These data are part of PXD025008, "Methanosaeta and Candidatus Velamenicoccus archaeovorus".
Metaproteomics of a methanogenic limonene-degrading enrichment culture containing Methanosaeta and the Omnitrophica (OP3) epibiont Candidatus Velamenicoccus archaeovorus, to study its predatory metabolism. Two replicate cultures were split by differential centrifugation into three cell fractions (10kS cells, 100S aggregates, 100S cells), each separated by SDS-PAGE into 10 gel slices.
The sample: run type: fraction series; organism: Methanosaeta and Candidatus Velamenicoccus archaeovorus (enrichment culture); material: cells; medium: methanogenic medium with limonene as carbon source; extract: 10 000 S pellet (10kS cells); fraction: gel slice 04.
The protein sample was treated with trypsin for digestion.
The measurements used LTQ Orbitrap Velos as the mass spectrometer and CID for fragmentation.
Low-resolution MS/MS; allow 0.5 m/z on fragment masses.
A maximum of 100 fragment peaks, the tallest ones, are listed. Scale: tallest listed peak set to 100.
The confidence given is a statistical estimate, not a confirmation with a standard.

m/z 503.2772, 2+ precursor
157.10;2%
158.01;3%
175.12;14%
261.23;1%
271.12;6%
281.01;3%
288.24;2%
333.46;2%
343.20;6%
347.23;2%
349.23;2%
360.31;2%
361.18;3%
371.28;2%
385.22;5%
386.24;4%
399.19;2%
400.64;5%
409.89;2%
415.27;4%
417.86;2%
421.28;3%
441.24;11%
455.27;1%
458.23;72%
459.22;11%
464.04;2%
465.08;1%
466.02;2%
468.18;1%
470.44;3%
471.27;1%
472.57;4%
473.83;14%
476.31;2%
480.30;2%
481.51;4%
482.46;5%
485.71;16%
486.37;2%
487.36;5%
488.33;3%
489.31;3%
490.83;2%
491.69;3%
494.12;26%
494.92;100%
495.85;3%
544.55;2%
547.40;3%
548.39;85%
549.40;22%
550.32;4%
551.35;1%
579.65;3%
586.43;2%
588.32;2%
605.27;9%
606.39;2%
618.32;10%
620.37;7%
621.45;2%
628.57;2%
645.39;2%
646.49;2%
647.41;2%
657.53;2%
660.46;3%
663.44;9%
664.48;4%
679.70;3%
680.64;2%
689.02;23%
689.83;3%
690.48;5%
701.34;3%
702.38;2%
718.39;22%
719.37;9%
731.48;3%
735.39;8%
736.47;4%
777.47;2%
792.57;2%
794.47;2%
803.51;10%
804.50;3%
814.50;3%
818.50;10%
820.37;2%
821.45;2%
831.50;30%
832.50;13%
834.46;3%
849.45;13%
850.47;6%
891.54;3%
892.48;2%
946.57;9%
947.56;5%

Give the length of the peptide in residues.
8 amino acid residues.

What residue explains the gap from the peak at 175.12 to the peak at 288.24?
The spacing comes out at 113.12. That corresponds to leucine or isoleucine (L/I), residue mass 113.08.

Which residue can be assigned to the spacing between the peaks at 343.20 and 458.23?
A gap of 115.03 fits aspartate (D), residue mass 115.03.

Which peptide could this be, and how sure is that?
1) RGEDFILR (99%)

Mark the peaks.
548.39: y_4, 458.23: b_4, 831.50: b_7, 494.12: p-H2O 2+, 549.40: y_4 isotope, 718.39: b_6, 175.12: y_1, 832.50: b_7 isotope, 849.45: y_7, 459.22: b_4 isotope, 441.24: b_4-NH3, 803.51: a_7, 605.27: b_5, 663.44: y_5, 719.37: b_6 isotope, 343.20: b_3, 850.47: y_7 isotope, 664.48: y_5 isotope, 701.34: b_6-NH3, 814.50: b_7-NH3, 645.39: y_5-H2O, 606.39: b_5 isotope, 157.10: y_1-H2O, 288.24: y_2, 702.38: b_6-NH3 isotope

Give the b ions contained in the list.
b3, b4, b5, b6 and b7.

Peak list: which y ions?
y1, y2, y4, y5 and y7.